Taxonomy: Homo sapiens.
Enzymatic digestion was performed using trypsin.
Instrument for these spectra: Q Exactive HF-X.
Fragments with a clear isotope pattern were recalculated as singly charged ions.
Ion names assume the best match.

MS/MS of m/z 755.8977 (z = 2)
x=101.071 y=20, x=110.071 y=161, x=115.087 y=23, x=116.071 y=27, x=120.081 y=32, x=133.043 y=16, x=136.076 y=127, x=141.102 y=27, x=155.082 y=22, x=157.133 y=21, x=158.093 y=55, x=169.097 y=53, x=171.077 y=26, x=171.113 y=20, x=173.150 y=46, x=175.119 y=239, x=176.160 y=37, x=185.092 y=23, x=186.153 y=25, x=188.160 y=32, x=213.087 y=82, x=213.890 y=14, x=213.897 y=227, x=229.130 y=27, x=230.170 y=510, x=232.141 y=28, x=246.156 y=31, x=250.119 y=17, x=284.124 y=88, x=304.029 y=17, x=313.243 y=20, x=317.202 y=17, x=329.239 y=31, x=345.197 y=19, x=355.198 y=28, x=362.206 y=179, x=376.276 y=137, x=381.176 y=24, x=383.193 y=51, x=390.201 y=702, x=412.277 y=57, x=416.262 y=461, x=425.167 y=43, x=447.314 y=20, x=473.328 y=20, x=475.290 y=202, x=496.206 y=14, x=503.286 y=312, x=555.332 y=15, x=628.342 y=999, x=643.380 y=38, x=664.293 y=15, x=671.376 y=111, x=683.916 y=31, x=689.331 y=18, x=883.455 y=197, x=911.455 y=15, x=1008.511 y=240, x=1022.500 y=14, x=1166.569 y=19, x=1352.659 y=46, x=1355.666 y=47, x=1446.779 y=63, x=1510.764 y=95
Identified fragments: 133.043 (C(cam) immonium), 141.102 (int PA-CO), 158.093 (y1-NH3), 169.097 (int PA), 171.113 (int AV), 175.119 (y1), 185.092 (int PD-CO), 213.087 (int PD), 229.130 (y2-NH3), 230.170 (cleaved tag), 246.156 (y2), 284.124 (int APD), 362.206 (a1), 381.176 (int PAPD), 383.193 (int PDAV), 390.201 (b1), 416.262 (y4), 425.167 (int PDPD), 475.290 (a2), 496.206 (int PDPDA), 503.286 (b2), 628.342 (y6), 643.380 (a4), 671.376 (b4), 883.455 (b6), 911.455 (y9), 1008.511 (y10), 1166.569 (b9)
First choice: [+229.1629]-C[+57.0215]IPAPDPDAVAR
Estimated confidence: 0.99
Molecular formula: C62[13C]4H108N17[15N]O20S | Theoretical neutral mass: 1509.7813 Da | Matched intensity: 75% | Backbone bonds with an ion: 9 of 11 | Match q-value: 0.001 | From protein: Envoplakin (EVPL, Q92817) | Precursor neutral mass: 1509.781 Da | Cleavage: one end was not made by the enzyme